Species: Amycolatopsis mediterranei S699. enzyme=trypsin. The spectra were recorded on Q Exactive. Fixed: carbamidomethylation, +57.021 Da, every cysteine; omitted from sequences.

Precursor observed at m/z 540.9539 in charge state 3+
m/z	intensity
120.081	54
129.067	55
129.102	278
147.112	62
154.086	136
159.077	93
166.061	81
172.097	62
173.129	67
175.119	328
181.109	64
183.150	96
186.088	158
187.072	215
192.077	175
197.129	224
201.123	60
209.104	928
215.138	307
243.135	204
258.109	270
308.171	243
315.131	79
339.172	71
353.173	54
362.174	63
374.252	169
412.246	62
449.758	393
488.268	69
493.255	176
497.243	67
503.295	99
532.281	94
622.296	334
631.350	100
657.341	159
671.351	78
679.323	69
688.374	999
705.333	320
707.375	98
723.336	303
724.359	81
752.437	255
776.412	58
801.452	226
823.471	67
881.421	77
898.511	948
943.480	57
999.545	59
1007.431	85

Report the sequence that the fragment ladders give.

Since the precursor at m/z 540.9539 has charge 3+, its neutral mass is 1619.840 Da.

y series (read from the C-terminus; start 19.018, water plus a proton):
y1 175.119: +156.101 = R
y3 374.252: +199.133 = a gap consistent with A + K
y4 503.295: +129.043 = E
y5 631.350: +128.055 = Q
y6 688.374: +57.024 = G
y7 801.452: +113.078 = L/I
y8 898.511: +97.059 = P
y9 999.545: +101.034 = T
Delta (MH+ - last y): 621.30 = a gap of unknown composition

With a proton (1.007) as the starting point, the b ladder from the N-terminus reads:
b2 209.104: +208.097 = a gap consistent with A + H
b3 308.171: +99.067 = V
b5 493.255: +185.084 = a gap consistent with A + N, or G + Q
b6 622.296: +129.041 = E
b7 723.336: +101.040 = T

What the steps support is (208.097 Da)V(185.084 Da)ETPLGQE(199.133 Da)R; they leave the rest open. L stands for leucine or isoleucine, which have the same mass.

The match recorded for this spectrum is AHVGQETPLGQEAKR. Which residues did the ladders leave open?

- AH: calculated 208.096, observed 208.097
- GQ: calculated 185.080, observed 185.084
- AK: calculated 199.132, observed 199.133
Calculated mass 1619.838 Da; observed 1619.840 Da.

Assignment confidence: 99%
Annotated peaks: y1 (175.119), a2 (181.109), internal GQ (186.088), b2 (209.104), internal QE (258.109), b3 (308.171), internal GQE (315.131), b7-H2O++ (353.173), b7++ (362.174), y3 (374.252), y8++ (449.758), b5 (493.255), y4 (503.295), b6 (622.296), y5 (631.350), y12++ (657.341), y6-NH3 (671.351), y6 (688.374), b7-H2O (705.333), b7 (723.336), y7 (801.452), y8 (898.511), y9 (999.545)